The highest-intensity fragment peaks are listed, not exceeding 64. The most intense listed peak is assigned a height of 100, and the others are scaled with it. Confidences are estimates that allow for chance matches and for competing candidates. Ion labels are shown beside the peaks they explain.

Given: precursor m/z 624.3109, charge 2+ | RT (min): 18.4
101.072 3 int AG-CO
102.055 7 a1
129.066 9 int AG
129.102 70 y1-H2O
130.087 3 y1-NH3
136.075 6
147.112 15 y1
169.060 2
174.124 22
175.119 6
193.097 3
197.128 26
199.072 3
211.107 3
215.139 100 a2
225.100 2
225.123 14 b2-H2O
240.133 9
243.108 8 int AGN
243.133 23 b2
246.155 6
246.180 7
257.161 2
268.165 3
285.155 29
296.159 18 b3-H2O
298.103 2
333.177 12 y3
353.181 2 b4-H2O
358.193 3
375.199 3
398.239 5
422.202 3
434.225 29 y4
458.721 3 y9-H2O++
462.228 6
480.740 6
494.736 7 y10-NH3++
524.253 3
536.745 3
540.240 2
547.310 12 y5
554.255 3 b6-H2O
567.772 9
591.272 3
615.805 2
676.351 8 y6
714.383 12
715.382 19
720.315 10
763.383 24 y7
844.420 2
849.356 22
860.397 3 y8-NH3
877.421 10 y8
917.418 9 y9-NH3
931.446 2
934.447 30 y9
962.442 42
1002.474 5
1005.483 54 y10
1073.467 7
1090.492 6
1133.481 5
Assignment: EIAGNSEITGEK
How sure: secure, 99%
Chemical formula: C51H86N14O22
Calculated monoisotopic mass: 1246.6041 Da
Precursor mass error: +2.5 ppm
Taxon: Psylliodes chrysocephalus
Neutral mass: 1246.607 Da
Stretches of unproven order: E1-I2, G10-E11

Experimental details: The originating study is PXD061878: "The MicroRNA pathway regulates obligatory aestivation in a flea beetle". The analysed material came from Psylliodes chrysocephalus. Digestion: trypsin. Instrument: Q Exactive, HCD.